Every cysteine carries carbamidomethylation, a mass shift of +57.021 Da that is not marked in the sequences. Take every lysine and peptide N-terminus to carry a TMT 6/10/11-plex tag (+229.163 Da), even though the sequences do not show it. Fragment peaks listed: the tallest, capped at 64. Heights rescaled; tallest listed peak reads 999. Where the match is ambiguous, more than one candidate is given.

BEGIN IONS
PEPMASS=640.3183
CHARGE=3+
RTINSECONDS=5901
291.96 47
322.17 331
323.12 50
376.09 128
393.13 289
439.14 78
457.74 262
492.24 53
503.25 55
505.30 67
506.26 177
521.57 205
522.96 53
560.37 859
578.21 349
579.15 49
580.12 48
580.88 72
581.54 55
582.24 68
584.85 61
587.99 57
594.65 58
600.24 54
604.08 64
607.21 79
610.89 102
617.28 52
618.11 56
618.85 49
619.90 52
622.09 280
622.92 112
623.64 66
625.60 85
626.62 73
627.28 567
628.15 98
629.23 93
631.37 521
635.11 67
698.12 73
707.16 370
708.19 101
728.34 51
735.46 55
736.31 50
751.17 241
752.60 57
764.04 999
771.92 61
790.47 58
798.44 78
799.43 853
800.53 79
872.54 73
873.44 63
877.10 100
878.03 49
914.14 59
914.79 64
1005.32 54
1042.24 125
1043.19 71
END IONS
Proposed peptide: DENYYQLEELAFR (very high, 99%)
Molecular formula: C84[13C]4H128N19[15N]O28 | Theoretical neutral mass: 1917.9311 Da | Precursor error: +1.0 ppm | Intensity explained: 61% | Backbone bonds with an ion: 9 of 12 | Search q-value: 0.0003 | Species: Homo sapiens
Peak identities: 322.17 is y2; 376.09 is y3-NH3 or b4++; 393.13 is y3; 439.14 is y7++; 457.74 is b5++; 503.25 is y8++; 506.26 is y4; 521.57 is b6++; 560.37 is a3; 578.21 is b7++; 584.85 is y9++; 587.99 is b3; 617.28 is y5-H2O; 635.11 is y5; 707.16 is b9++; 751.17 is b4; 764.04 is b10++ or y6; 799.43 is b11++; 877.10 is y7; 878.03 is y7 isotope; 914.14 is b5; 1005.32 is y8; 1042.24 is b6; 1043.19 is b6 isotope

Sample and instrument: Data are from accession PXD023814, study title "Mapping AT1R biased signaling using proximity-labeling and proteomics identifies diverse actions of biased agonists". Sample: Homo sapiens. Experimental condition: material: cells (streptavidin-enriched proximity-labeled proteins); genotype: doxycycline-inducible AT1R-APEX overexpression; extract: biotin-streptavidin enrichment; method: TMT multiplexed labeling, Orbitrap. Proteins were subjected to digestion with trypsin. Fragmented using CID. Fragments were measured at unit resolution, so match them within 0.5 m/z.